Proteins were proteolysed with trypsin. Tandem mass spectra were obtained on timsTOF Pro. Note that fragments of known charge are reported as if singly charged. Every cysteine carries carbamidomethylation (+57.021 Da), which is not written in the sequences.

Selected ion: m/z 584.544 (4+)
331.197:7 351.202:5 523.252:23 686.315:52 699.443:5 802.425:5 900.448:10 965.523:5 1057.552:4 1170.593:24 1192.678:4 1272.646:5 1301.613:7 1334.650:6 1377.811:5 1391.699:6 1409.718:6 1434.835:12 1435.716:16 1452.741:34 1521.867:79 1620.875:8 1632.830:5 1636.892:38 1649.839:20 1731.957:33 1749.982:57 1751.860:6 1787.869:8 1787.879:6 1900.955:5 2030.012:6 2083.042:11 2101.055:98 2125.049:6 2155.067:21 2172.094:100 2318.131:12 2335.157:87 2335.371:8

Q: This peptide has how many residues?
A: It contains 19 residues.

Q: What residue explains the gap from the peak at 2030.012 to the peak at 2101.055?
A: Gap: 71.043 | Match: alanine (A) | Residue mass: 71.037

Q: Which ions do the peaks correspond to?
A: y3 +FGK (351.202) | y5 +GD (523.252) | y6 +Y (686.315) | y7 +K[+86.0368] (900.448) | y10 +WNT (1301.613) | y14 (1787.879) | y15 +L (1900.955) | y16 +E (2030.012) | y17 +A (2101.055) | y18 +A (2172.094) | b11 (1334.650) | b12 +T (1435.716) | b13 +K[+86.0368] (1649.839) | y17-H2O (2083.042) | y18-NH3 (2155.067) | b13-NH3 (1632.830) | prec (2335.157)

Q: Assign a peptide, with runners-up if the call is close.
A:
1) YAAELHLVHWNTK[+86.0368]YGDFGK, probability 0.90

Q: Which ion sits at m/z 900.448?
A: m/z 900.448 = y7; the last 7 residues (KYGDFGK), charge 1+.

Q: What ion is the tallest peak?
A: m/z 2172.094 is y18: the last 18 residues (AAELHLVHWNTKYGDFGK), charge 1+.

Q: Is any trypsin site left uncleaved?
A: None present.

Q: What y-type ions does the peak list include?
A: y3, y5, y6, y7, y10, y14, y15, y16, y17 and y18.